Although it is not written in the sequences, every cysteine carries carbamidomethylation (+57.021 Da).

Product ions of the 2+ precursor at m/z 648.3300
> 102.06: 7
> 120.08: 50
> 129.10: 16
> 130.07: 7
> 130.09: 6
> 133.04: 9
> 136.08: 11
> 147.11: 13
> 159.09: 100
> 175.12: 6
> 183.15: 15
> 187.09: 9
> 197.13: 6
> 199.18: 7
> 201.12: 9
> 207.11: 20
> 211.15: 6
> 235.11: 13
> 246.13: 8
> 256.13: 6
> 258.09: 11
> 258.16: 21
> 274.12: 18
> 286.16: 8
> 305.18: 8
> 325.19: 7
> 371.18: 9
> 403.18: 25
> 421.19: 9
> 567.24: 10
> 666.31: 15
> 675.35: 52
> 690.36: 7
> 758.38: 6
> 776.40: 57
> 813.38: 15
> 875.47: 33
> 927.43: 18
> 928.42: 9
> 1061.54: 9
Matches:
#1 FSWVTPCISAK (99%)
Elemental formula: C60H90N14O16S
Monoisotopic mass: 1294.6380 Da
Precursor error: +5.7 ppm
Organism: Homo sapiens
Residues whose order the peaks leave open: F1-S2, P6-I8, S9-A10
Assigned peaks: 159.09 immonium W, 776.40 y7, 675.35 y6, 120.08 immonium F, 875.47 y8, 403.18 b3-H2O, 258.16 WV-CO internal, 207.11 a2, 274.12 SW internal, 129.10 y1-H2O, 147.11 y1, 235.11 b2, 258.09 PC internal, 1061.54 y9, 201.12 y2-NH3, 421.19 b3, 371.18 PCI internal, 133.04 immonium C(cam), 246.13 SW-CO internal, 286.16 WV internal, 305.18 y3, 130.09 y1-NH3

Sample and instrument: The biological source of the sample is Homo sapiens. Experimental condition: method: Q Exactive, LC-MS/MS. The technique used to fragment the peptides was HCD.